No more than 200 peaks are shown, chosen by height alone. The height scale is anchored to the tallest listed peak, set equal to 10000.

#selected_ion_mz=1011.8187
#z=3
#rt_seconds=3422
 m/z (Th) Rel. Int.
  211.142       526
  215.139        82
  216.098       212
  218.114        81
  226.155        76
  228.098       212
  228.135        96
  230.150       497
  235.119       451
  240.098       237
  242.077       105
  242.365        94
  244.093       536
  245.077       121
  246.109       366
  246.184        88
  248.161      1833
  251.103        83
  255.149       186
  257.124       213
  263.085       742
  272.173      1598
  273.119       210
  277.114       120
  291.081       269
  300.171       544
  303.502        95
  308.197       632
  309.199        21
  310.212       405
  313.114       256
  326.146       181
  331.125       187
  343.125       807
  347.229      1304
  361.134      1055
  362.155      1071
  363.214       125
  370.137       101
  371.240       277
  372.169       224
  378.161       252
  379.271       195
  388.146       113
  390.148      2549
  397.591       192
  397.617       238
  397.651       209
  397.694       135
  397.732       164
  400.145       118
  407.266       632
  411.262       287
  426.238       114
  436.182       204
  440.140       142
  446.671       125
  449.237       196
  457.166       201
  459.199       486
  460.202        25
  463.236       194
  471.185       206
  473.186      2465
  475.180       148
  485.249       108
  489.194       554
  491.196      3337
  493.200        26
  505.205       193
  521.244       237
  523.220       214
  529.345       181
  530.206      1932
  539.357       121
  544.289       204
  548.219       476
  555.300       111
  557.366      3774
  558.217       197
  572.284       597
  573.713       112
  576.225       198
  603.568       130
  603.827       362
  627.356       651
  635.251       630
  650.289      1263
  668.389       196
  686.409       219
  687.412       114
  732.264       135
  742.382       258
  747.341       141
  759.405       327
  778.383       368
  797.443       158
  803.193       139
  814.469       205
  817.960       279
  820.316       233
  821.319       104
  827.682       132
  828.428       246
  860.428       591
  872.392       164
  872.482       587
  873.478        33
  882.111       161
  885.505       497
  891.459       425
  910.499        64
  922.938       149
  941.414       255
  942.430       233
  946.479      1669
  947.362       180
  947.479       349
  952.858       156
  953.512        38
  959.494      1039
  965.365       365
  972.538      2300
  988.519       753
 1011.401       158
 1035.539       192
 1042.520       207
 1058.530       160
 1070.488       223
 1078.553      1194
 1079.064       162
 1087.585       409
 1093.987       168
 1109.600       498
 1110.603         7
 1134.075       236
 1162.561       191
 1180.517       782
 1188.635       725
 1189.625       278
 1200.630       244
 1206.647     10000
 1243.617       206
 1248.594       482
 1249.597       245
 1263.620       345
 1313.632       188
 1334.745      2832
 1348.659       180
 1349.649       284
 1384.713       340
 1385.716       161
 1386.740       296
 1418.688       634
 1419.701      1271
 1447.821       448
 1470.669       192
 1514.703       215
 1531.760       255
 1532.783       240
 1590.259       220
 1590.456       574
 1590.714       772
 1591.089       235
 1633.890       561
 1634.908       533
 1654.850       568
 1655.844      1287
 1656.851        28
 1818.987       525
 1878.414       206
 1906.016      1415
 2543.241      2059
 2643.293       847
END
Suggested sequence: C(pyrocam)FVTGSDQSYSGQWIKPHSAQEPIVTK
ID confidence: 75%
Runners-up: none
Precursor neutral mass: 3032.434 Da
Interpreted peaks: 211.142: int PI, 216.098: int QS, 226.155: int KP, 228.098: int TGS-H2O, 230.150: y2-H2O, 235.119: int PH, 244.093: int DQ, 246.109: int TGS, 248.161: y2, 251.103: int SY, 263.085: a2, 273.119: int SGQ, 291.081: b2, 300.171: int WI, 310.212: int PIV, 313.114: int SDQ-H2O, 331.125: int SDQ, 347.229: y3, 361.134: int TGSD, 362.155: a3, 363.214: int KPH, 372.169: int GQW, 388.146: int GSDQ, 390.148: b3, 411.262: int PIVT, 436.182: int YSGQ, 459.199: int SGQW, 460.202: int SGQW isotope, 473.186: b4-H2O, 485.249: int GQWI, 491.196: b4, 521.244: int PHSAQ, 530.206: b5-H2O, 539.357: y5-H2O, 548.219: b5, 555.300: y10++, 557.366: y5, 603.827: y11++, 635.251: b6, 650.289: int PHSAQE, 686.409: y6, 687.412: y6 isotope, 732.264: b7-H2O, 797.443: y7-NH3, 814.469: y7, 872.482: y15-H2O++, 882.111: y24+++, 885.505: y8, 947.362: b9-H2O, 953.512: y17++, 965.365: b9, 972.538: y9, 1078.553: y19++, 1079.064: y19++ isotope, 1109.600: y10, 1110.603: y10 isotope, 1134.075: y20-NH3++, 1188.635: y11-H2O, 1206.647: y11, 1243.617: y22++, 1263.620: y23-NH3++, 1334.745: y12, 1447.821: y13, 1633.890: y14, 1818.987: y16, 1906.016: y17, 2543.241: y23

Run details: This one is from Schistosoma mansoni. Recorded for this sample: material: esophageal fragment; time: adult, 45 days after mouse infection. Proteins were proteolysed with trypsin.